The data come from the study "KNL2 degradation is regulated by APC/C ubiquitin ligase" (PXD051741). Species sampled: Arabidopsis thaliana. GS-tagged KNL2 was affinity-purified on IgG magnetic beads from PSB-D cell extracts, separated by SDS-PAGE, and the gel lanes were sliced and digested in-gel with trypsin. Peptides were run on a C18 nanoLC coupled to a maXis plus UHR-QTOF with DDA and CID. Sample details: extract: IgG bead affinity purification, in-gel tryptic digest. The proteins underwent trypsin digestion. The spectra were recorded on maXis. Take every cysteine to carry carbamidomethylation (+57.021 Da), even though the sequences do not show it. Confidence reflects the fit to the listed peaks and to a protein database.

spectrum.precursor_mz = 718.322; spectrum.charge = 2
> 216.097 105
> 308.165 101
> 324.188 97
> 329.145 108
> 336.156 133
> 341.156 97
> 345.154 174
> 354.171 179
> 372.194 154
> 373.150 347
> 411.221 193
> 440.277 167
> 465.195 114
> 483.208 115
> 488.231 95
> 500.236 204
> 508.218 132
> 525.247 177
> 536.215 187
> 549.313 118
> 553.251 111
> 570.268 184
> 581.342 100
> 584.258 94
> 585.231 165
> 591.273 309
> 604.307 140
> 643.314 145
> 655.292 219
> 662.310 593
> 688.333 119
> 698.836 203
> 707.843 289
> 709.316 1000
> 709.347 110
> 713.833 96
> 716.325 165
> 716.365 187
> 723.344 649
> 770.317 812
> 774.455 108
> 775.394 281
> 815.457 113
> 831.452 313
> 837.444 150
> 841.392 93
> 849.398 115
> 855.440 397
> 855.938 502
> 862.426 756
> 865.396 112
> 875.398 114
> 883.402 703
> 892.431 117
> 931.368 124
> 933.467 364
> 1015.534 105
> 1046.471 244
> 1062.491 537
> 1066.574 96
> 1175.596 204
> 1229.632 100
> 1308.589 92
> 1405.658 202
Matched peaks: b4-NH3 373.150 | y3 411.221 | b5-NH3 536.215 | y5 655.292 | precursor-H2O(2+) 709.316 | y6 770.317 | y7-H2O 865.396 | y7 883.402 | y8 1046.471
Peptide: QGGFYLDEDTYK (fairly high)
PTMs: none; Elemental formula: C65H90N14O23; Intensity explained: 26%; Bonds covered: 5 of 11; Observed mass: 1434.629 Da; Stretches of unproven order: Q1-F4, E8-D9, T10-K12